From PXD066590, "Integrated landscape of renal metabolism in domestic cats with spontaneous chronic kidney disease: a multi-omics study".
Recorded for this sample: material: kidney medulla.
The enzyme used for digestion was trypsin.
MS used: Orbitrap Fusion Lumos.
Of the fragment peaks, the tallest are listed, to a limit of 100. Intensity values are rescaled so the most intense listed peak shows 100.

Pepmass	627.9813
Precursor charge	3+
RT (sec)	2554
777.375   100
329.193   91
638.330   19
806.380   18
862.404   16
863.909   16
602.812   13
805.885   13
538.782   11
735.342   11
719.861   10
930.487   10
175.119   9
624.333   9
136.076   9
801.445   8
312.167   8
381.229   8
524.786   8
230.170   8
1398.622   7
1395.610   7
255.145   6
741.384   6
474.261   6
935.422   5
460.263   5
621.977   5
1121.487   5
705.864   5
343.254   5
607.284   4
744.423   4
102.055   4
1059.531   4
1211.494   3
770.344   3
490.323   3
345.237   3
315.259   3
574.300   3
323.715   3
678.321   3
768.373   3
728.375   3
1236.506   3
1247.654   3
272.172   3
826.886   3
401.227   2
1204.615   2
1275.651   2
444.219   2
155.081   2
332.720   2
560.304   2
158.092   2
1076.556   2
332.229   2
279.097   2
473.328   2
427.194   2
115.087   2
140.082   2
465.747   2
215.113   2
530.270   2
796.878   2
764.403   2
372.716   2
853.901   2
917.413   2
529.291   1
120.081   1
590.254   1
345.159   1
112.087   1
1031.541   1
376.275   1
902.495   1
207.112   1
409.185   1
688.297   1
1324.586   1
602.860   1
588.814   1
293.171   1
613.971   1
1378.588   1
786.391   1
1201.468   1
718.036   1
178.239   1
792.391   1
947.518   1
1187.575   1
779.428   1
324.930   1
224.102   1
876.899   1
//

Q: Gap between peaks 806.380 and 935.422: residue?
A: Delta = 129.042; match: glutamate (E) (residue mass 129.043).

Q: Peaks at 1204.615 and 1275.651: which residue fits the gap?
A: Gap 71.036: alanine (A), residue mass 71.037.

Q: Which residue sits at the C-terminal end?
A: That is arginine (R).

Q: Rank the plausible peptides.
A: [+229.1629]-IFRDGEEAGAYDGPR
Estimated probability: 99%
Runners-up: nothing close

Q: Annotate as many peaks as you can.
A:
175.119,y1
272.172,y2
329.193,y3
444.219,y4
607.284,y5
678.321,y6
735.342,y7
806.380,y8
935.422,y9
1121.487,y11
1236.506,y12
770.344,y14^2+
343.254,b1
490.323,b2
323.715,b3^2+
381.229,b4^2+
947.518,b6
474.261,b6^2+
1076.556,b7
538.782,b7^2+
574.300,b8^2+
1204.615,b9
602.812,b9^2+
1275.651,b10
638.330,b10^2+
719.861,b11^2+
777.375,b12^2+
805.885,b13^2+
158.092,y1-NH3
255.145,y2-NH3
312.167,y3-NH3
427.194,y4-NH3
590.254,y5-NH3
917.413,y9-H2O
688.297,y13-NH3^2+
744.423,b4-NH3
372.716,b4-NH3^2+
801.445,b5-NH3
401.227,b5-NH3^2+
930.487,b6-NH3
465.747,b6-NH3^2+
1059.531,b7-NH3
530.270,b7-NH3^2+
768.373,b12-H2O^2+
796.878,b13-H2O^2+
315.259,a1
1247.654,a10
621.977,parent-H2O^3+
155.081,int(GP)
279.097,int(YD)
102.055,E immonium
112.087,R-NH3 immonium
120.081,F immonium
136.076,Y immonium
230.170,cleaved tag

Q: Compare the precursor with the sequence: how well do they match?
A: Theory gives m/z 627.9813; the error is then 0.0 ppm.

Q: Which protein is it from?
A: Protein disulfide-isomerase (PDIA3, A0ABI8ACP4), residues 105 to 119.

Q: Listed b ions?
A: b1, b2, b3, b4, b6, b7, b8, b9, b10, b11, b12 and b13.